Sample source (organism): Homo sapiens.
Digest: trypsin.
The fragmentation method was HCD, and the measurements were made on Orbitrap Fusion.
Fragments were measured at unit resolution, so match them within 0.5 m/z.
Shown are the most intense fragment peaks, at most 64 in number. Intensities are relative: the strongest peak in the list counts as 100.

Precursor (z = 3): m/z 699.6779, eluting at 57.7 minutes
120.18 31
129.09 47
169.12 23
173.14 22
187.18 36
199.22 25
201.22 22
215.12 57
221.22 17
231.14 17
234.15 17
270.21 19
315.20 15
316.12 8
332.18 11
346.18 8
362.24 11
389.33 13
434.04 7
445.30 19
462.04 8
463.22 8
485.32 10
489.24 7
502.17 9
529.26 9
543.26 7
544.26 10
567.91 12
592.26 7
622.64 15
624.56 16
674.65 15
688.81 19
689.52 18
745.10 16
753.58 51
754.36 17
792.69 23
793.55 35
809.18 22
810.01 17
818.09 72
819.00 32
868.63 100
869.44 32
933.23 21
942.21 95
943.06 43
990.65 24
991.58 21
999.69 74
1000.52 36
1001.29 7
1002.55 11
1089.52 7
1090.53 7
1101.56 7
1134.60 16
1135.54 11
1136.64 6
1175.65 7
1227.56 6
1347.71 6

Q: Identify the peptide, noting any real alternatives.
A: VDFTEEEISNMRKELEK 99%

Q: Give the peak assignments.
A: {"868.63": "y14 2+", "942.21": "y15 2+", "999.69": "y16 2+", "818.09": "y13 2+", "215.12": "b2", "753.58": "y12 2+", "129.09": "y1-H2O", "187.18": "a2", "120.18": "F immonium", "990.65": "y16-H2O 2+", "688.81": "y11 2+", "445.30": "b4-H2O", "624.56": "y10 2+", "1134.60": "y9", "389.33": "y3", "567.91": "y9 2+", "362.24": "b3", "1135.54": "y9 isotope", "463.22": "b4", "592.26": "b5"}

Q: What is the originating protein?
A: Ras GTPase-activating-like protein IQGAP2 (IQGAP2, Q13576), residues 172 to 188.

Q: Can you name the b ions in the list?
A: b2, b3, b4 and b5.